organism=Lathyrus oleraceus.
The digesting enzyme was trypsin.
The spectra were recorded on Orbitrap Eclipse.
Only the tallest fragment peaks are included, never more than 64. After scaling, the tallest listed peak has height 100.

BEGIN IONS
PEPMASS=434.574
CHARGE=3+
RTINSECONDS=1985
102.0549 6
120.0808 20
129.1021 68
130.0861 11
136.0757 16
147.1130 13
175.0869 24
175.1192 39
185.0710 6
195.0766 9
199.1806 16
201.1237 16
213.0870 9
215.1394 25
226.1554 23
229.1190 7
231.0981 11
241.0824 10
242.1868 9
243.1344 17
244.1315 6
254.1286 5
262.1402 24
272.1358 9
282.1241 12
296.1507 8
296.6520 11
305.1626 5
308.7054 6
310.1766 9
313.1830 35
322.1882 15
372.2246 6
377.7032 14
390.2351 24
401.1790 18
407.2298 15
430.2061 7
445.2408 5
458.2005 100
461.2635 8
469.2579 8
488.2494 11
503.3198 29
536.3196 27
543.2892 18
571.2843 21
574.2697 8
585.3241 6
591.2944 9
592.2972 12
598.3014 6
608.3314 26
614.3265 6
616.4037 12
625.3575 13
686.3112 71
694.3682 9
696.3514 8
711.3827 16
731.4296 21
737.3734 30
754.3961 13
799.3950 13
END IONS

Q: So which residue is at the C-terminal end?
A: Lysine (K)

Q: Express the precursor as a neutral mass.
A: It comes to 1300.700 Da, via (m/z − 1.00728) × 3.

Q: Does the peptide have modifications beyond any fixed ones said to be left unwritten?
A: No, none to report.

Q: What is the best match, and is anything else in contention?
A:
- RDEGIDLLKDK (99%)

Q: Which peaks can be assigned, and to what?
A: 147.1130 y1, 262.1402 y2, 390.2351 y3, 503.3198 y4, 616.4037 y5, 308.7054 y5^2, 731.4296 y6, 272.1358 b2, 401.1790 b3, 458.2005 b4, 571.2843 b5, 686.3112 b6, 799.3950 b7, 129.1021 y1-H2O, 130.0861 y1-NH3, 244.1315 y2-H2O, 372.2246 y3-H2O, 254.1286 b2-H2O, 430.2061 a4, 543.2892 a5, 102.0549 immonium E

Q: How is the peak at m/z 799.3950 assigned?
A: m/z 799.3950, ion b7, the first 7 residues (RDEGIDL), charge 1+.

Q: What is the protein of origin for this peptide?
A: Stromal 70 kDa heat shock-related protein, chloroplastic (HSP70, Q02028, Pisum sativum), residues 307 to 317 (shared; other genes: 2).